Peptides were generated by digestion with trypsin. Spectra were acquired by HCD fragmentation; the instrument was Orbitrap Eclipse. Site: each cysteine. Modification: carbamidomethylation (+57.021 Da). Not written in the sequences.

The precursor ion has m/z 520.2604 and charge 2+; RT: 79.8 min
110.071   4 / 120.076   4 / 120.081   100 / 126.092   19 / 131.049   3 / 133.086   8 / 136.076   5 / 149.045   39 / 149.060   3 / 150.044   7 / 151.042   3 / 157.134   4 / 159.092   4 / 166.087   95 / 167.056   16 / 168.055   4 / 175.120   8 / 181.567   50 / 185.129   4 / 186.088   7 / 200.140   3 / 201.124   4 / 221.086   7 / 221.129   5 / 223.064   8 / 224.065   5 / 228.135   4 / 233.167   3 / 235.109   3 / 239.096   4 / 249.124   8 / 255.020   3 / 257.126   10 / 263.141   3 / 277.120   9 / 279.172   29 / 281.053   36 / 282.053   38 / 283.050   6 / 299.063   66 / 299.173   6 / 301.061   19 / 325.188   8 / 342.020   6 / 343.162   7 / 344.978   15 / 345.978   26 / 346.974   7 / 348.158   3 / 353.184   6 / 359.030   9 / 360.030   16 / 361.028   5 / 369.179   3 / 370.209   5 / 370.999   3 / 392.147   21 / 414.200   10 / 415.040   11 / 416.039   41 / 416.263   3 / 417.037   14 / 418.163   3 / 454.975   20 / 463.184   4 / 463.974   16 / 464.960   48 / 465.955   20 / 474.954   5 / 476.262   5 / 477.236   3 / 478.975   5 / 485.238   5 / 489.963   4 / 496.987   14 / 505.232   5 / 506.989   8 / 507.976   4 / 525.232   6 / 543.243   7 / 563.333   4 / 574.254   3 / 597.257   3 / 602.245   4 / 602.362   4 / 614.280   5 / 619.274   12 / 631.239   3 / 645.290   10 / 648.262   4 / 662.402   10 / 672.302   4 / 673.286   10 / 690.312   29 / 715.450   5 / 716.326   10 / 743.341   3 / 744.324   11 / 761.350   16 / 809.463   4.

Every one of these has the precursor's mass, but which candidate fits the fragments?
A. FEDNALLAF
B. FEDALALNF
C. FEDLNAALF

Pick C, FEDLNAALF. Looking at matched b and y ions, we get 4 for A, 4 for B and 8 for C.

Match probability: 0.99
Annotated peaks: 166.087 -> y1; 279.172 -> y2; 277.120 -> b2; 392.147 -> b3; 505.232 -> b4; 619.274 -> b5; 690.312 -> b6; 761.350 -> b7; 602.245 -> b5-NH3; 672.302 -> b6-H2O; 673.286 -> b6-NH3; 743.341 -> b7-H2O; 744.324 -> b7-NH3; 249.124 -> a2; 477.236 -> a4; 257.126 -> internal NAA; 299.173 -> internal LNA; 343.162 -> internal DLN; 370.209 -> internal LNAA; 414.200 -> internal DLNA; 120.081 -> imm. F